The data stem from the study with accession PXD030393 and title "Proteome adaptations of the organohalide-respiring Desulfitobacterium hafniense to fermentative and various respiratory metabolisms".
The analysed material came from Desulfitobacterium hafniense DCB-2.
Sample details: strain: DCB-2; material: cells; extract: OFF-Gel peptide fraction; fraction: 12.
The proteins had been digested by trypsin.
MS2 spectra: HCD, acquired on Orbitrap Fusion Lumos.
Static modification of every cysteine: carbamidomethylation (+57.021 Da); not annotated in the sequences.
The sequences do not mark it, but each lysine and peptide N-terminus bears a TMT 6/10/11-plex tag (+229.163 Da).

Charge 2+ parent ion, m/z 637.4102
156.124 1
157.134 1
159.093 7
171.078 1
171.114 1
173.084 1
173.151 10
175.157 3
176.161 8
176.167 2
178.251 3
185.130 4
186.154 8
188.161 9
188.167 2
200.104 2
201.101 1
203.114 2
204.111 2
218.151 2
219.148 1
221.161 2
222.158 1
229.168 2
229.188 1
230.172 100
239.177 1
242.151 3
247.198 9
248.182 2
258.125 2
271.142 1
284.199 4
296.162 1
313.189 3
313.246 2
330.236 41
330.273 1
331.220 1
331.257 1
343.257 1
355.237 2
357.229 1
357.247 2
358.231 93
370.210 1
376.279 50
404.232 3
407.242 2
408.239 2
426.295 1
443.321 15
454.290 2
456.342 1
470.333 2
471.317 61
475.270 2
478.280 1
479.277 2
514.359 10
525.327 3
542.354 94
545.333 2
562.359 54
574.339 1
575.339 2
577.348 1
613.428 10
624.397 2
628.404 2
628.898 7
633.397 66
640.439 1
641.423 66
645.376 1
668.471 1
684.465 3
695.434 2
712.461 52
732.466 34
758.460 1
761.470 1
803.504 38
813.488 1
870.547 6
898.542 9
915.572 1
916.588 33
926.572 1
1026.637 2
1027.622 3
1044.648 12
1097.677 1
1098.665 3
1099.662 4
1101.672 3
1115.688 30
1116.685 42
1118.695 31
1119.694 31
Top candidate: QLAVAWK [very strong, 99%]
PTMs: only the fixed ones | Chemical formula: C55[13C]8H102N12[15N]2O13 | Calculated monoisotopic mass: 1272.7960 Da | Precursor mass error: +7.7 ppm | Explained intensity: 75% | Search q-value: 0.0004 | Source protein: Phage shock protein A, PspA (Dhaf_3317, B8G2I5) | Protein positions: 50-56 | Taxon: Desulfitobacterium hafniense | Precursor neutral mass: 1272.806 Da
Interpreted peaks: internal-LA-CO (157.13) | imm W (159.09) | internal-AV (171.11) | internal-LA (185.13) | whole tag (230.17) | internal-AVA (242.15) | internal-AW (258.13) | internal-LAV (284.20) | a1+ (330.24) | internal-LAVA (355.24) | b1+ (358.23) | y1+ (376.28) | a2+ (443.32) | b2-NH3+ (454.29) | b2+ (471.32) | a3+ (514.36) | b3-NH3+ (525.33) | b3+ (542.35) | y2-NH3+ (545.33) | y2+ (562.36) | a4+ (613.43) | b4-NH3+ (624.40) | parent-H2O++ (628.40) | parent-NH3++ (628.90) | y3+ (633.40) | b4+ (641.42) | a5+ (684.47) | b5-NH3+ (695.43) | b5+ (712.46) | y4+ (732.47) | y5+ (803.50) | a6+ (870.55) | b6+ (898.54) | y6+ (916.59)